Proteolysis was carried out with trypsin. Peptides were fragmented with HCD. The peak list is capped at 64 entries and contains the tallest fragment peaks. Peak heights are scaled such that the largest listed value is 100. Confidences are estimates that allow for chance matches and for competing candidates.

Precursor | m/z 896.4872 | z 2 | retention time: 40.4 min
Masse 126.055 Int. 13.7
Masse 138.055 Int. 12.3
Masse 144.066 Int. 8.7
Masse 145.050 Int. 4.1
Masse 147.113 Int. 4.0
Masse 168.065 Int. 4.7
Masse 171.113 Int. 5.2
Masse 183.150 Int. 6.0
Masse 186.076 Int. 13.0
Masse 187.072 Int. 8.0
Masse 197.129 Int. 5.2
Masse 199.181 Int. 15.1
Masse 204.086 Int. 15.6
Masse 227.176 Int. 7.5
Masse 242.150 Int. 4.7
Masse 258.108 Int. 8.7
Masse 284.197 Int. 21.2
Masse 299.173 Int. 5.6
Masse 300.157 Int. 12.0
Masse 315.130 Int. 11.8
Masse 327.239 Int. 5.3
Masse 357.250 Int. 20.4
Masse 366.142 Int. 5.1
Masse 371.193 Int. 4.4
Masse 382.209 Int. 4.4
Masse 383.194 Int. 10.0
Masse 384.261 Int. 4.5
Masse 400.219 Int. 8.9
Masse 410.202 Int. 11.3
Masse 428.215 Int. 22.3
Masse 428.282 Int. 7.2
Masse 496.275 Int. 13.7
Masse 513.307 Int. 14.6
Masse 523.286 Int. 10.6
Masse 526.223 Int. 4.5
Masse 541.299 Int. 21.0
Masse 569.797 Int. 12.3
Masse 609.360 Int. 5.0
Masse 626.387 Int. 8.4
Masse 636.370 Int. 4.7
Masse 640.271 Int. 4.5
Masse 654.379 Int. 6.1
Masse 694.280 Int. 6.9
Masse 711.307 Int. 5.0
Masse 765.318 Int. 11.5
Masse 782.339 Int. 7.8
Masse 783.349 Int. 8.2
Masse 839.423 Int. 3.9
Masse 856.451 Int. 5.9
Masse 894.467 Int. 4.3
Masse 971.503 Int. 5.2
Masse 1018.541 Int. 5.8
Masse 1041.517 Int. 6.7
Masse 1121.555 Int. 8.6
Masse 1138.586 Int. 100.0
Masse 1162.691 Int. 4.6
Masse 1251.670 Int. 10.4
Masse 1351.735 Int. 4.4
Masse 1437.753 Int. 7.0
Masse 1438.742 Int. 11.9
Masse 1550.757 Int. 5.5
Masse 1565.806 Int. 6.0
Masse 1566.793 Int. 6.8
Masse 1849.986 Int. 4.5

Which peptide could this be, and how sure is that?
* ILGAGELPANNENAAPIK - 99%

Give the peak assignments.
* 147.113 = y1
* 357.250 = y3
* 428.282 = y4
* 856.451 = y8
* 1138.586 = y11
* 569.797 = y11^2
* 1251.670 = y12
* 1437.753 = y14
* 1565.806 = y16
* 227.176 = b2
* 284.197 = b3
* 541.299 = b6
* 654.379 = b7
* 839.423 = y8-NH3
* 1121.555 = y11-NH3
* 523.286 = b6-H2O
* 636.370 = b7-H2O
* 199.181 = a2
* 513.307 = a6
* 626.387 = a7
* 171.113 = internal LG
* 187.072 = internal GE
* 242.150 = internal LGA
* 258.108 = internal AGE
* 299.173 = internal LGAG
* 300.157 = internal GEL
* 315.130 = internal ENA
* 371.193 = internal AGEL
* 526.223 = internal PANNE
* 640.271 = internal PANNEN